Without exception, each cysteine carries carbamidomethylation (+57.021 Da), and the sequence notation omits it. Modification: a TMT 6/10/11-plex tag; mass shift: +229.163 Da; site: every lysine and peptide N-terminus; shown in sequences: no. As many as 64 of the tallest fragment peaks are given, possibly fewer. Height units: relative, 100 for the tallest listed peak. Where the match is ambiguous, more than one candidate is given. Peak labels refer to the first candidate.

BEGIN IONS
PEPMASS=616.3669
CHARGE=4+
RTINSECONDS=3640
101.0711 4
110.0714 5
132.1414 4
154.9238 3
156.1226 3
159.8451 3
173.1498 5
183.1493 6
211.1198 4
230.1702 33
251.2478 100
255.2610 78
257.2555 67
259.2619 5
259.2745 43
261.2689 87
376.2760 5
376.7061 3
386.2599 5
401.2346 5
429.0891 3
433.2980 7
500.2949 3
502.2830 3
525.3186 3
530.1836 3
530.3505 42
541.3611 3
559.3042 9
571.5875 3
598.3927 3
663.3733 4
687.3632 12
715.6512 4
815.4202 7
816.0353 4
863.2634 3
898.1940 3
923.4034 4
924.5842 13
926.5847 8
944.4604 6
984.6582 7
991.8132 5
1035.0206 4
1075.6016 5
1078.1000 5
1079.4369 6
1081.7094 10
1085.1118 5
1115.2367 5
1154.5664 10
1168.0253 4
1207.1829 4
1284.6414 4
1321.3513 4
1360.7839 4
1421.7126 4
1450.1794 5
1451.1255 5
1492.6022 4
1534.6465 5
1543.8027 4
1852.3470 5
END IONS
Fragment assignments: imm Q (101.0711), cleaved tag (230.1702), y1 (376.2760), b2 (401.2346), y2 (433.2980), b3 (502.2830), y3 (530.3505), y6^2+ (541.3611), b4 (559.3042), b5 (687.3632), b6 (815.4202), b7 (944.4604), y5 (984.6582), y6 (1081.7094), b9-NH3 (1154.5664)
Proposed sequence: GNTGQQEARPIPPKPGK - 99%
Calculated monoisotopic mass: 2461.4374 Da
Precursor error: +0.5 ppm
Explained intensity: 22%
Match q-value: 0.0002
Species: Mytilus galloprovincialis
Observed mass: 2461.438 Da

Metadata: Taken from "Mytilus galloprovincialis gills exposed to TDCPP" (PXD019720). Source organism: Mytilus galloprovincialis. Conditions of this sample: run type: fraction series; material: gills; mixed conditions: control, solvent control (acetone) and TDCPP 10 µg/L at 7 and 28 days; extract: high pH reversed-phase peptide fraction; fraction: fraction 7. Enzyme: trypsin. Data acquired on LTQ Orbitrap Elite.